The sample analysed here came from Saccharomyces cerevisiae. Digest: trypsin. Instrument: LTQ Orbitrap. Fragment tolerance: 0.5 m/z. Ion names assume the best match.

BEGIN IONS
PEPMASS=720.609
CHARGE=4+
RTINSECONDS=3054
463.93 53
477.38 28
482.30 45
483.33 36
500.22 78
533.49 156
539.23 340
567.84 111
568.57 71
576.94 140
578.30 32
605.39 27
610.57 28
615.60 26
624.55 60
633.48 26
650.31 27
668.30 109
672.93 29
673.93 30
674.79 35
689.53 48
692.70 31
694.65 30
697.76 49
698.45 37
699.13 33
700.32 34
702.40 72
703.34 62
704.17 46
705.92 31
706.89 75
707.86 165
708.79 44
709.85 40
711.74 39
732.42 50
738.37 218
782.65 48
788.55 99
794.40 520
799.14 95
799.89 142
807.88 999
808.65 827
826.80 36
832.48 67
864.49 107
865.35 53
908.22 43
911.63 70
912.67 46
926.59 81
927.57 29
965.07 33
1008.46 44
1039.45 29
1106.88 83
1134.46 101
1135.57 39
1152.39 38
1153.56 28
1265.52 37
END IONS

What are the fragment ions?
y(4) 477.38; y(5) 578.30; y(8) 926.59; y(9) 1039.45; y(15) 2+ 807.88; y(15) 3+ 539.23; y(18) 2+ 965.07; y(21) 2+ 1106.88; y(21) 3+ 738.37; y(23) 3+ 794.40; b(5) 500.22; b(7) 668.30; b(13) 1265.52; y(15)-H2O 2+ 799.14; b(7)-H2O 650.31; b(12)-H2O 1134.46; b(11) 2+ or y(15)-NH3 3+ 533.49; y(16) 3+ or b(12) 2+ 576.94; b(9) or y(16) 2+ 864.49; y(8) M+1 927.57

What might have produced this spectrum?
SPNSNPAPVSNSIPGNHAVIPNHTNTSR (prob. 99%)

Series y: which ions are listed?
y4, y5, y8, y9, y15, y18, y21 and y23.

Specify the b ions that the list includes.
b5, b7 and b13.

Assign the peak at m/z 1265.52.
What appears at m/z 1265.52 is b(13), namely the first 13 residues (SPNSNPAPVSNSI), charge 1+.